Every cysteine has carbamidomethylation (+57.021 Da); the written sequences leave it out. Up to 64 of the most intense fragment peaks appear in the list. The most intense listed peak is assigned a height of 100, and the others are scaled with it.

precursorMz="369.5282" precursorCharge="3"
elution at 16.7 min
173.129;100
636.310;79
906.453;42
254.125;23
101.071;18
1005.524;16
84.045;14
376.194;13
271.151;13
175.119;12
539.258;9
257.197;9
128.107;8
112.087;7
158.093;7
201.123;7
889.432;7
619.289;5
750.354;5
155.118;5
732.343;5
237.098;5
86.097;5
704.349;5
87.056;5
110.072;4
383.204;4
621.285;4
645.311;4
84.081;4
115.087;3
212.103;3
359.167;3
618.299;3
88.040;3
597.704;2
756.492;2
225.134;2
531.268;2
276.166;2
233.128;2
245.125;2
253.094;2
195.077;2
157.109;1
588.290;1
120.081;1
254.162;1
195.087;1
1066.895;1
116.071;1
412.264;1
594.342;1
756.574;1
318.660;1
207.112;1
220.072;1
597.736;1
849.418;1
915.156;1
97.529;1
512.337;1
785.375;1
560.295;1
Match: TVNRPYGGSR
How sure: 99%
Elemental formula: C46H75N17O15
Theoretical neutral mass: 1105.5629 Da
Matched intensity: 67%
Bonds covered: 6 of 9
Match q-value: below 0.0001
Observed mass: 1105.563 Da
Residues the ladder does not order: N3-R4, G7-S9
What each peak is:
173.129;100 = a2
636.310;79 = y6
906.453;42 = y8
254.125;23 = ?
101.071;18 = ?
1005.524;16 = y9
84.045;14 = ?
376.194;13 = y4
271.151;13 = internal NR
175.119;12 = y1
539.258;9 = y5
257.197;9 = ?
128.107;8 = ?
112.087;7 = Imm-R-NH3
158.093;7 = y1-NH3
201.123;7 = b2
889.432;7 = y8-NH3
619.289;5 = y6-NH3
750.354;5 = ?
155.118;5 = ?
732.343;5 = ?
237.098;5 = ?
86.097;5 = ?
704.349;5 = ?
87.056;5 = Imm-N
110.072;4 = ?
383.204;4 = ?
621.285;4 = ?
645.311;4 = ?
84.081;4 = ?
115.087;3 = ?
212.103;3 = ?
359.167;3 = y4-NH3
618.299;3 = y6-H2O
88.040;3 = ?
597.704;2 = ?
756.492;2 = ?
225.134;2 = ?
531.268;2 = internal NRPY
276.166;2 = ?
233.128;2 = ?
245.125;2 = y2-NH3
253.094;2 = ?
195.077;2 = ?
157.109;1 = y1-H2O
588.290;1 = ?
120.081;1 = ?
254.162;1 = internal RP
195.087;1 = ?
1066.895;1 = ?
116.071;1 = ?
412.264;1 = ?
594.342;1 = ?
756.574;1 = ?
318.660;1 = y6^2
207.112;1 = ?
220.072;1 = ?
597.736;1 = ?
849.418;1 = ?
915.156;1 = ?
97.529;1 = ?
512.337;1 = ?
785.375;1 = ?
560.295;1 = ?

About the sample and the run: The sample was taken from Schistosoma mansoni. Recorded for this sample: material: esophageal fragment; time: adult, 45 days after mouse infection. The peptides result from digestion with trypsin.